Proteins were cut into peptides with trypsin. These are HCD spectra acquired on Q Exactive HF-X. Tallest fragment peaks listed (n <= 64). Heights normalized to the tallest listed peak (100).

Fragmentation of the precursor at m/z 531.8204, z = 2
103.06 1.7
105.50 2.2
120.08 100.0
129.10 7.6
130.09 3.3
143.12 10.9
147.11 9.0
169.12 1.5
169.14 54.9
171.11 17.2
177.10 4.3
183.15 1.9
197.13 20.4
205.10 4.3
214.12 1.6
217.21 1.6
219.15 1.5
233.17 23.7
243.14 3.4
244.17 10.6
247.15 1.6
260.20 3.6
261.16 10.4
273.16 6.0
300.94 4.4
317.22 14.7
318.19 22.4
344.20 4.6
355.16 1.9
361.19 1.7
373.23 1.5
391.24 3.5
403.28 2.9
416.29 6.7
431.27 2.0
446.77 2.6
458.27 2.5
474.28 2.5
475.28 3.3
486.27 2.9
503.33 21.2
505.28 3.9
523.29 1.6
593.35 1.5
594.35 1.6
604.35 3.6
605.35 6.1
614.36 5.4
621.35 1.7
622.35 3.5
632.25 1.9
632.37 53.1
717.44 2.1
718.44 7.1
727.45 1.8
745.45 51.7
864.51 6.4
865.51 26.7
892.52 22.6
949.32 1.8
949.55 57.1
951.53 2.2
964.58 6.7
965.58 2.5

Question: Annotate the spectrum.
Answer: 147.11 = y1 +K, 260.20 = y2 +L, 317.22 = y3 +G, 416.29 = y4 +V, 503.33 = y5 +S, 632.37 = y6 +E, 745.45 = y7 +L, 373.23 = y7(2+), 892.52 = y8 +F, 446.77 = y8(2+), 949.55 = y9 +G, 475.28 = y9(2+), 171.11 = b2 +LG, 318.19 = b3 +F, 431.27 = b4 +L, 129.10 = y1-18, 130.09 = y1-17, 614.36 = y6-18, 727.45 = y7-18, 143.12 = a2, 403.28 = a4, 177.10 = internal GF-28, 205.10 = internal GF, 233.17 = internal FL-28, 243.14 = internal LE, 261.16 = internal FL, 120.08 = immonium F

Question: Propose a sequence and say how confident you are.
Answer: LGFLESVGLK
Match confidence: secure
Close rivals: n/a

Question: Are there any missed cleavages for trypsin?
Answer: Zero.

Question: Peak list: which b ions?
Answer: b2, b3 and b4.

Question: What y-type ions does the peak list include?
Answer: y1, y2, y3, y4, y5, y6, y7, y8 and y9.

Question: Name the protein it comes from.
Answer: UvrABC system protein A (uvrA, A0AB35FXW6, Leuconostoc gelidum), residues 474 to 483; the same sequence is also encoded elsewhere (other genes: 1).